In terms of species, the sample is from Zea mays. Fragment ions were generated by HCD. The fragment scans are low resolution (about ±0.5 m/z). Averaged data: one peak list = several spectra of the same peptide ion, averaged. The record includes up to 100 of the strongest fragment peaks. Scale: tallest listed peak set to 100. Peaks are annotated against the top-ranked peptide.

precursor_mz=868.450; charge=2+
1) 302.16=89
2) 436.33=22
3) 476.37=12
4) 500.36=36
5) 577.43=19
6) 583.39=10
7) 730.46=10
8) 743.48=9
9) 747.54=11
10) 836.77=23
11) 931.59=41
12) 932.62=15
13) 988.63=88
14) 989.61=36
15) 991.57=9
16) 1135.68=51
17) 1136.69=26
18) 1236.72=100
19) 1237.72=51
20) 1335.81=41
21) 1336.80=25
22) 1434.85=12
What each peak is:
mz,ion
476.37,y4
577.43,y5
747.54,y7
931.59,y9
988.63,y10
1135.68,y11
1236.72,y12
1335.81,y13
1434.85,y14
302.16,b3
500.36,b5
583.39,b6-18
730.46,b7-18 or y7-17
932.62,y9 iso1
1136.69,y11 iso1
1237.72,y12 iso1
1336.80,y13 iso1
Peptide matches:
* PGM(+15.99)VVTFGPSGLTTEVK - 0.99
Theoretical neutral mass: 1734.8862 Da
Backbone bonds with an ion: 9 of 16
Order not fixed by the main ion series: P1-M3, P9-S10, G11-L12, T14-K17